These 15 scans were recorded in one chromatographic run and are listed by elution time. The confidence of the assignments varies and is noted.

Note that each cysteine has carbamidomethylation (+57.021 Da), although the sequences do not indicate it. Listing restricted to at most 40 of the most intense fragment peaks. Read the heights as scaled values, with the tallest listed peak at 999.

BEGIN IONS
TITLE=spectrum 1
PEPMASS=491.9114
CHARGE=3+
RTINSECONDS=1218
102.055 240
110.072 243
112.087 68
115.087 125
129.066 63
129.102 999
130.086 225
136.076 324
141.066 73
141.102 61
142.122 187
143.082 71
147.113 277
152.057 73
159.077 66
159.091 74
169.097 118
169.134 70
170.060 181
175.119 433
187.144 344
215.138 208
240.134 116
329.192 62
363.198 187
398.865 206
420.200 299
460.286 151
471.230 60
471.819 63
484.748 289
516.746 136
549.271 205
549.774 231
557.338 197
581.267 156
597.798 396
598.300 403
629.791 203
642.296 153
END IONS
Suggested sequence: LTPEM[+15.9949]RPPGDTSR isolated at M+1 (confidence 45%) / LTPEMRPP[+15.9949]GDTSR isolated at M+1 (confidence 35%)
Assigned peaks for the leading candidate: imm(E) (102.055), imm(R-NH3) (112.087), y1 (175.119), a2 (187.144), b2 (215.138), y3 (363.198), y11^3+ (420.200), y9-CH4SO^2+ (484.748), y9^2+ (516.746), y10-CH4SO^2+ (549.271), y10-CH4SO^2+ isotope (549.774), y10^2+ (581.267), y11-CH4SO^2+ (597.798), y11-CH4SO^2+ isotope (598.300), y11^2+ (629.791)

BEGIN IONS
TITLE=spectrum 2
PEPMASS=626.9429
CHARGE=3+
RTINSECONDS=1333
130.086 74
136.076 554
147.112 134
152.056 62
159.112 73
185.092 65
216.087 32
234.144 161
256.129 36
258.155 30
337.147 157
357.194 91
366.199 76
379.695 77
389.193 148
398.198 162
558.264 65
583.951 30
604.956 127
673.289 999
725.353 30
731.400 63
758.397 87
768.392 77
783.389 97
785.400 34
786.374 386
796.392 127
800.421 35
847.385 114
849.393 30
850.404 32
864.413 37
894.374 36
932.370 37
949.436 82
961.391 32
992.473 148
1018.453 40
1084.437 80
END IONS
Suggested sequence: TREGNDLYCEM[+15.9949]KESK isolated at M+3 (confidence 90%)
Cleavages seen: 7 of 14 | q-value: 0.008
Assigned peaks: y1-NH3 (130.086), imm(Y) (136.076), y1 (147.112), y2 (234.144), b2 (258.155), b6^2+ (337.147), b5 (558.264), b6 (673.289), b7 (786.374), b8 (949.436)

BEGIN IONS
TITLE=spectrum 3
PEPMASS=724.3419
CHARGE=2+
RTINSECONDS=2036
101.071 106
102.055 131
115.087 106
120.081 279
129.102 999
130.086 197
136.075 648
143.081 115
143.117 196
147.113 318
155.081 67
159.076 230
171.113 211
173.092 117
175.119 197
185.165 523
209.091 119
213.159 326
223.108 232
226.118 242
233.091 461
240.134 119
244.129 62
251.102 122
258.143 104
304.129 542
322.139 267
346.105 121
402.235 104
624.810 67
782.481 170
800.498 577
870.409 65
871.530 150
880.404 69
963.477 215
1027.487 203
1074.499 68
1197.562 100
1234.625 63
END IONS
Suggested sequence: DKEGFSTEVYSGK isolated at M+1 (confidence 75%)
Assigned peaks: imm(E) (102.055), imm(F) (120.081), y1-H2O (129.102), y1-NH3 (130.086), imm(Y) (136.075), y1 (147.113), b2-H2O (226.118), b2 (244.129), y8 (870.409), y10 (1074.499)

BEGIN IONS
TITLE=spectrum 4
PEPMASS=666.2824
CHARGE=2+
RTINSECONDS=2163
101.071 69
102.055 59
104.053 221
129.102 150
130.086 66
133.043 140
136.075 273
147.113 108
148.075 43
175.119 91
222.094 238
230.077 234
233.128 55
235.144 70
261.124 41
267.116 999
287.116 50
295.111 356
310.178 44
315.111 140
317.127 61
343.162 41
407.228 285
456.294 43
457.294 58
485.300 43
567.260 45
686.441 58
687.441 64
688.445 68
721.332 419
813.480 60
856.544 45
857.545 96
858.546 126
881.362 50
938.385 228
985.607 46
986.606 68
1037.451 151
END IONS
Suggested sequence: MYVGCPGCPYK (confidence 75%)
Assigned peaks: imm(M) (104.053), y1-H2O (129.102), y1-NH3 (130.086), imm(C(cam)) (133.043), imm(Y) (136.075), y1 (147.113), internal-PY-CO (233.128), internal-PY (261.124), a2 (267.116), b2 (295.111), y2 (310.178), internal-GCP (315.111), internal-VGC (317.127), y3 (407.228), y4 (567.260), y6 (721.332), y7 (881.362), y8 (938.385), y9 (1037.451)

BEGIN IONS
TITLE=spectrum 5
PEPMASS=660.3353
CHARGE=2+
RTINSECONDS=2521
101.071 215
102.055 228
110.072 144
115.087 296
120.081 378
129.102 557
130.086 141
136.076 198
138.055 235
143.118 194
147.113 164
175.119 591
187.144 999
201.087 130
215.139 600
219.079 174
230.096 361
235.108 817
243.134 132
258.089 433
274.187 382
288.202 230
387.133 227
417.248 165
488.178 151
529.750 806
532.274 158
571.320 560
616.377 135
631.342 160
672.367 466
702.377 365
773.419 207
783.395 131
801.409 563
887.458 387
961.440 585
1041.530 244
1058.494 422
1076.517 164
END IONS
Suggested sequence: KPSRSCADELR isolated at M+1 (confidence 35%) / LEDDTELITNR isolated at M+1 (confidence 25%)
Assigned peaks for the leading candidate: imm(E) (102.055), y1 (175.119), y2 (288.202), y3 (417.248), y4 (532.274)

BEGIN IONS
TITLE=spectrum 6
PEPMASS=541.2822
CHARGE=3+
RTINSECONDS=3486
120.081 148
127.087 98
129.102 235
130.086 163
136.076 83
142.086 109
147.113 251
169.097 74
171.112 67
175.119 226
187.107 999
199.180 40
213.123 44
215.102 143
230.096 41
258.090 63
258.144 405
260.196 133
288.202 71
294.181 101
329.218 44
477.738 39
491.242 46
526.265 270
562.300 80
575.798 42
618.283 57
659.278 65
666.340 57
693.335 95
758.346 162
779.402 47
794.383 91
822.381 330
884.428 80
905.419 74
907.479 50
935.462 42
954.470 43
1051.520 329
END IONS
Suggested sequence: DVSGLVPCKDSAVFK (confidence 99%)
Cleavages seen: 7 of 14 | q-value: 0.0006
Assigned peaks: imm(F) (120.081), y1-H2O (129.102), y1-NH3 (130.086), y1 (147.113), internal-GL (171.112), a2 (187.107), b2 (215.102), internal-PC-CO (230.096), internal-PC (258.090), internal-SGL (258.144), y2 (294.181), y8^2+ (477.738), y9^2+ (526.265), y10^2+ (575.798), internal-PCKDSA (659.278), y6 (666.340), y8 (954.470), y9 (1051.520)

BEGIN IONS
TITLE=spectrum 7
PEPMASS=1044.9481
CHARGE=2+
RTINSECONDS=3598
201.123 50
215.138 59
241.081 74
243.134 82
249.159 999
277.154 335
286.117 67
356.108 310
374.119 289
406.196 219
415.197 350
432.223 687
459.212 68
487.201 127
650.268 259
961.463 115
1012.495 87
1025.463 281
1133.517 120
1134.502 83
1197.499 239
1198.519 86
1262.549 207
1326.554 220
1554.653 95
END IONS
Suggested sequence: YIEEDIEGDGLEEM[+31.9898]WTK (confidence 20%) / YIEEDIEGDGLEEMW[+31.9898]TK (confidence 20%)
Assigned peaks for the leading candidate: internal-IE-CO (215.138), internal-IE (243.134), a2 (249.159), b2 (277.154), internal-EED-H2O (356.108), internal-EED (374.119), b3 (406.196), internal-IEED (487.201), b5 (650.268), y8 (1025.463), y10 (1197.499), y11 (1326.554), y13 (1554.653)

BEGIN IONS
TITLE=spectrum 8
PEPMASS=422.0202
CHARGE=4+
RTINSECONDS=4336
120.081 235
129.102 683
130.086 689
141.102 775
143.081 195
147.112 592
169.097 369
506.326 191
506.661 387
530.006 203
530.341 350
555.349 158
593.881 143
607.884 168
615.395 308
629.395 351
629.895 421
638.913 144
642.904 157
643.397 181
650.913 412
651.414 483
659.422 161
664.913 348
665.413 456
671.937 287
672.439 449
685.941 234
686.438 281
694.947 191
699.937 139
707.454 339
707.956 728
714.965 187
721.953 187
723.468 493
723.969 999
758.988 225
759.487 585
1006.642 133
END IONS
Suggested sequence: PAAGLLRPVVRPPTIK (confidence 90%)
Cleavages seen: 6 of 15 | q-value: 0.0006
Assigned peaks: y1-H2O (129.102), y1-NH3 (130.086), a2 (141.102), y1 (147.112), b2 (169.097), y14^3+ (506.326), y15^3+ (530.006), y15^3+ isotope (530.341), y5 (555.349), y12-NH3^2+ (686.438), y13^2+ (723.468), y14^2+ (758.988), y9 (1006.642)

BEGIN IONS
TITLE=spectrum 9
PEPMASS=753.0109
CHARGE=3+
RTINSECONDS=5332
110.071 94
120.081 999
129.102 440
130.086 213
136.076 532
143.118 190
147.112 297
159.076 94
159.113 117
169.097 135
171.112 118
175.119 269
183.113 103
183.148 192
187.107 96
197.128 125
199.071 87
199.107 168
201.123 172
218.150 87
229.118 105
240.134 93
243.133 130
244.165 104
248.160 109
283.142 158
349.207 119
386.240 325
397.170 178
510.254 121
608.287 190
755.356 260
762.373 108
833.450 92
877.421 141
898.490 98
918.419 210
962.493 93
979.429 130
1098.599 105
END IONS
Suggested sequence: VSNPLDESNTFIYFGSDTTK with a sodium ion in place of a proton (+21.982 Da) (unlocalised) (confidence 40%)
Assigned peaks: imm(F) (120.081), y1-H2O (129.102), y1-NH3 (130.086), imm(Y) (136.076), y1 (147.112), a2 (159.113), b2-H2O (169.097), b2 (187.107), y2 (248.160), b3-H2O (283.142), y3 (349.207), y6 (608.287), y7 (755.356), y8 (918.419)

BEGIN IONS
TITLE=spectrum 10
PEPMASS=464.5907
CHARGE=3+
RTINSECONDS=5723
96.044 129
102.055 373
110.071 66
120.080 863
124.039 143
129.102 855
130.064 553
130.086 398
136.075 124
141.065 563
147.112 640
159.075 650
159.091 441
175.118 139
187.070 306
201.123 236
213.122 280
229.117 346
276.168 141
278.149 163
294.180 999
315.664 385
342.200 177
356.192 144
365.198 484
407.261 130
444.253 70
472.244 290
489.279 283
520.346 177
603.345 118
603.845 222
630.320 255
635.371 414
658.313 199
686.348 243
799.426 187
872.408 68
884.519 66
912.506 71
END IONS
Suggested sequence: GEDK[+42.0470]WVDLIFK (confidence 85%)
Cleavages seen: 7 of 10 | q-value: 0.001
Assigned peaks: imm(E) (102.055), imm(F) (120.080), y1-H2O (129.102), y1-NH3 (130.086), y1 (147.112), a2 (159.075), imm(W) (159.091), b2 (187.070), internal-DL-CO (201.123), internal-DL (229.117), y2-H2O (276.168), y2 (294.180), internal-DLI (342.200), y3 (407.261), y4 (520.346), y9^2+ (603.345), a5 (630.320), y5 (635.371), b5 (658.313), b7 (872.408)

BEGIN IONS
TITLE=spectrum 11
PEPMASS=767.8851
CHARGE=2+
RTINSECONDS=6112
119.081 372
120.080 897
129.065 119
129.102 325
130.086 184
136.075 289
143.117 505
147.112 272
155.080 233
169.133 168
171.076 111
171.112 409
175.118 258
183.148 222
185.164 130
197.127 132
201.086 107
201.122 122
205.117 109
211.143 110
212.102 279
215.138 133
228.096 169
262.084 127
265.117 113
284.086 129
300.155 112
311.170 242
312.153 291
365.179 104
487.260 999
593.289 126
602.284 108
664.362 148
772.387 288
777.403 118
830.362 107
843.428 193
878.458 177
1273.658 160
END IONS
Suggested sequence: TCGPLQTALDLW[+31.9898]K (confidence 40%)
Assigned peaks: y1-H2O (129.102), y1-NH3 (130.086), y1 (147.112), b2 (262.084), y2 (365.179), y4 (593.289), y6 (777.403), y7 (878.458), y11 (1273.658)

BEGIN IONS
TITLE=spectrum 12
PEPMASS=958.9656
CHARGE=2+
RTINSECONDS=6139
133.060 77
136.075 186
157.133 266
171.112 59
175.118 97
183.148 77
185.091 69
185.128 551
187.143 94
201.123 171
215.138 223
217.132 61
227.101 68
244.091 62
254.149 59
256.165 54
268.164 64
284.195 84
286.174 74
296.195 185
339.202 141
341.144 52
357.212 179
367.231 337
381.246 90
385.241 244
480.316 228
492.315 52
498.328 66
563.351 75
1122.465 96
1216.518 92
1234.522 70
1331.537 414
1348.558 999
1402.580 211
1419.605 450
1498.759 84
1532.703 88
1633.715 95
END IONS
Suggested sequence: AIVTLAPENSITFFEEN, carrying a sodium ion in place of a proton (+21.982 Da) at an undetermined site (confidence 40%)
Assigned peaks: y1 (133.060), a2 (157.133), b2 (185.128), internal-TL-CO (187.143), internal-VT (201.123), internal-TL (215.138), internal-PE (227.101), y2-H2O (244.091), internal-TLA-H2O (268.164), b3 (284.195), internal-TLA (286.174), internal-PEN (341.144), b4-H2O (367.231), b4 (385.241), b5-H2O (480.316), b5 (498.328), y9 (1122.465), y11-NH3 (1331.537), y11 (1348.558), y12-NH3 (1402.580), y12 (1419.605), y14 (1633.715)

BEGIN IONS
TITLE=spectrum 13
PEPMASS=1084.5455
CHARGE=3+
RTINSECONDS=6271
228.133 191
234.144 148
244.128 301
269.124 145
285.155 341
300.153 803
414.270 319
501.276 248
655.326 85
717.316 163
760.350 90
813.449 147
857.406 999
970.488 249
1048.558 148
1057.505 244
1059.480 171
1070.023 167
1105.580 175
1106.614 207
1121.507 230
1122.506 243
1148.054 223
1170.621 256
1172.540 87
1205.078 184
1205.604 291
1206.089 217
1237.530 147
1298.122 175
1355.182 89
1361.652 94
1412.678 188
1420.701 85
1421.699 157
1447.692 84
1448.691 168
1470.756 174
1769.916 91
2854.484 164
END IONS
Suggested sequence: SVGLADLWNGVTTDREPGNYGPAFGSELLSK isolated at M+1 (confidence 90%)
Cleavages seen: 9 of 30 | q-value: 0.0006
Assigned peaks: y2 (234.144), b3 (244.128), internal-PGN (269.124), internal-LAD (300.153), y10 (1048.558), y20^2+ (1070.023), y11 (1105.580), y22^2+ (1148.054), y23^2+ (1205.078), y24^2+ (1298.122), y14-H2O (1421.699), y27^2+ (1447.692)

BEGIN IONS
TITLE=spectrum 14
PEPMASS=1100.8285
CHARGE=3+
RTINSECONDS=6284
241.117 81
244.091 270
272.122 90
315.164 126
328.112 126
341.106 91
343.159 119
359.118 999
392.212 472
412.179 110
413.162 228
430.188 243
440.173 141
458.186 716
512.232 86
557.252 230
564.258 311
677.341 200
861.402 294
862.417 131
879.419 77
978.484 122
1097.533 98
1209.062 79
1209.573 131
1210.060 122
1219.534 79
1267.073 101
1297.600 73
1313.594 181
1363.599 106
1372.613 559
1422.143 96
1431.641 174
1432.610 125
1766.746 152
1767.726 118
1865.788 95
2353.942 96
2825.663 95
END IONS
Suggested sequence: DAGDVVPDDW[+31.9898]LWARYPDGYDVWLGDGSTK (confidence 20%) / DAGDVVPDDWLW[+31.9898]ARYPDGYDVWLGDGSTK (confidence 20%)
Assigned peaks for the leading candidate: b3 (244.091), internal-GDV (272.122), internal-PDD (328.112), b4-H2O (341.106), internal-AGDV (343.159), b4 (359.118), y4 (392.212), a5 (430.188), b5-H2O (440.173), b5 (458.186), b6 (557.252), y6 (564.258), y7 (677.341), y20^2+ (1209.062), y20^2+ isotope (1209.573), b21^2+ (1219.534), y12 (1297.600), y23-H2O^2+ (1363.599), y23^2+ (1372.613), y24^2+ (1422.143)

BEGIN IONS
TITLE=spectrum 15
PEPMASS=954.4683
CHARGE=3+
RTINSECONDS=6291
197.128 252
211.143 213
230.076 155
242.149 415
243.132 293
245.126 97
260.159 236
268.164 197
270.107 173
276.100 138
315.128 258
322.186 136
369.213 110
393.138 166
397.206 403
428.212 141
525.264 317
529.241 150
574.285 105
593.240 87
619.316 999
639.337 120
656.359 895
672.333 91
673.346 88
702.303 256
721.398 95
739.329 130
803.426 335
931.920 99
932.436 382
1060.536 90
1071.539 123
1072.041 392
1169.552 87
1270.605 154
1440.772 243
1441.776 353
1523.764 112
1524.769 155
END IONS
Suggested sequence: GAMM[+31.9898]GITGM[+15.9949]LIHESLTGNPVFPIGEQL (confidence 25%) / GAM[+31.9898]MGITGM[+15.9949]LIHESLTGNPVFPIGEQL (confidence 15%)
Assigned peaks for the leading candidate: y2-H2O (242.149), y2-NH3 (243.132), y2 (260.159), internal-PIG (268.164), internal-GEQ (315.128), internal-PIGE (397.206), y4-H2O (428.212), internal-PIGEQ (525.264), b6 (593.240), y6-NH3 (639.337), y6 (656.359), b14^2+ (739.329), y7 (803.426), b18^2+ (931.920)

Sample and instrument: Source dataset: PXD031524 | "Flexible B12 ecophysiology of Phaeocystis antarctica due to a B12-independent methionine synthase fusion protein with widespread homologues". The analysed material came from Phaeocystis antarctica. Enzymatic digestion was performed using trypsin. The spectra were recorded on Q Exactive.